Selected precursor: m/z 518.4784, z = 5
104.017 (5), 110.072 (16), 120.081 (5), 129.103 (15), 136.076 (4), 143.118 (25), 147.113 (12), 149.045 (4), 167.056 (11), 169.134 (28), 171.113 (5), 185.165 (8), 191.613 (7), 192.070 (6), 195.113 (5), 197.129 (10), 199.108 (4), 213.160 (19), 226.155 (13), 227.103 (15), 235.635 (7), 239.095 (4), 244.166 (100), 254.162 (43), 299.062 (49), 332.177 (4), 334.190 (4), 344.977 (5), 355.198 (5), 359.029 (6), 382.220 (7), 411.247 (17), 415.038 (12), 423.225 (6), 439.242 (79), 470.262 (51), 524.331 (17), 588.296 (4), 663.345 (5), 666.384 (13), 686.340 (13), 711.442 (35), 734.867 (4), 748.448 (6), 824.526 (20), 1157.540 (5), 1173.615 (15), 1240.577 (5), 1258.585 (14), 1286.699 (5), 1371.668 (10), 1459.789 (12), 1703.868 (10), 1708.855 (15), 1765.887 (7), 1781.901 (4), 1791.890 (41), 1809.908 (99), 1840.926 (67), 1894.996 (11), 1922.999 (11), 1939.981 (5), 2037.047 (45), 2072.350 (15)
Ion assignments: 147.113 y1 +K, 244.166 y2 +P, 470.262 y4 +PE, 235.635 y4 2+, 666.384 y6 +PV, 1459.789 y12, 1703.868 y14 +ED, 1840.926 y15 +H, 1939.981 y16 +V, 2037.047 y17 +P, 254.162 b2 +RP, 382.220 b3 +Q, 191.613 b3 2+, 439.242 b4 +G, 748.448 b7 +IPV, 1708.855 b14, 1809.908 b15 +T, 1922.999 b16 +I, 129.103 y1-H2O, 226.155 y2-H2O, 355.198 y3-H2O, 1791.890 b15-H2O, 411.247 a4, 1781.901 a15, 1894.996 a16, 143.118 int. GI-CO, 169.134 int. PV-CO, 171.113 int. GI, 197.129 int. PV, 199.108 int. PE-CO, 227.103 int. PE, 334.190 int. PVH, 423.225 int. PVPE, 110.072 H immonium, 120.081 F immonium
Candidates:
  RPQGIPVHEDFRFETIPVPEPK	99%
Modifications: none
Elemental formula: C119H182N32O33
Calculated mass: 2587.3547 Da
Error: +0.4 ppm
Explained intensity: 72%
From protein: Putative NADP-dependent oxidoreductase YfmJ (yfmJ, O34812)
Precursor neutral mass: 2587.356 Da

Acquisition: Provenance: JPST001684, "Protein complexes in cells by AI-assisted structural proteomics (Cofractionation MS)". Derived from Bacillus subtilis subsp. subtilis str. 168. Enzymatic digestion was performed using trypsin. Acquisition was done on Q Exactive.